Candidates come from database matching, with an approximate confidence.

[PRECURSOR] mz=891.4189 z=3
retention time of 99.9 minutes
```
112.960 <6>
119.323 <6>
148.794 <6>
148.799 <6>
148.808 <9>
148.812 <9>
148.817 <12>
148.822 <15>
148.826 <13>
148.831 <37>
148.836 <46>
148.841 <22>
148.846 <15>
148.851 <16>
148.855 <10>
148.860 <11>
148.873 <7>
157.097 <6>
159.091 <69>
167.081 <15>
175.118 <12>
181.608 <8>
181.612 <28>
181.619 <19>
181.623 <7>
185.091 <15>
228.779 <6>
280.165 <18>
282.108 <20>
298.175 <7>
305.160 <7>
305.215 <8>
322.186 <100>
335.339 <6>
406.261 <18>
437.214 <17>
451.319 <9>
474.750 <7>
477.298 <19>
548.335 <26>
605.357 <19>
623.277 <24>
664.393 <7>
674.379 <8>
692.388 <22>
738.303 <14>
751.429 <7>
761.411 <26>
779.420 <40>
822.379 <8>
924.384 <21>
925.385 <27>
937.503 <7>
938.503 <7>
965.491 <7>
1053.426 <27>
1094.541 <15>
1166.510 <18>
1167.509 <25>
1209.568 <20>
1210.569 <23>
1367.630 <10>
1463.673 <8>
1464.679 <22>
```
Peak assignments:
m/z 175.118: y1
m/z 322.186: y2
m/z 437.214: y3
m/z 623.277: y5
m/z 738.303: y6
m/z 924.384: y7
m/z 1053.426: y8
m/z 1166.510: y9
m/z 1463.673: y12
m/z 406.261: b1
m/z 477.298: b2
m/z 548.335: b3
m/z 605.357: b4
m/z 692.388: b5
m/z 779.420: b6
m/z 965.491: b7
m/z 1094.541: b8
m/z 1209.568: b9
m/z 305.160: y2-NH3
m/z 674.379: b5-H2O
m/z 761.411: b6-H2O
m/z 664.393: a5
m/z 751.429: a6
m/z 937.503: a7
m/z 157.097: int. PS-CO
m/z 167.081: int. PS-H2O
m/z 185.091: int. PS
m/z 280.165: int. PSL-H2O
m/z 298.175: int. PSL
m/z 159.091: immonium W
m/z 305.215: tag ion
m/z 938.503: a7+i
m/z 1167.509: y9+i
m/z 1210.569: b9+i
What it could be:
  (+304.21)-TAAGSSWEDPSLLEWDADDFR [0.99]
Molecular formula: C112[13C]7H171N27[15N]2O41
Matched intensity: 62%
Backbone bonds with an ion: 17 of 20
Protein: RNA-binding protein 42 (RBM42, Q9BTD8)
Protein positions: 362-382

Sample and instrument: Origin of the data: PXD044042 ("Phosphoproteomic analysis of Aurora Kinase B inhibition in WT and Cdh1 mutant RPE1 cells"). The origin of the sample is Homo sapiens. Digestion protease: trypsin. MS/MS on Orbitrap Eclipse, fragmentation by HCD.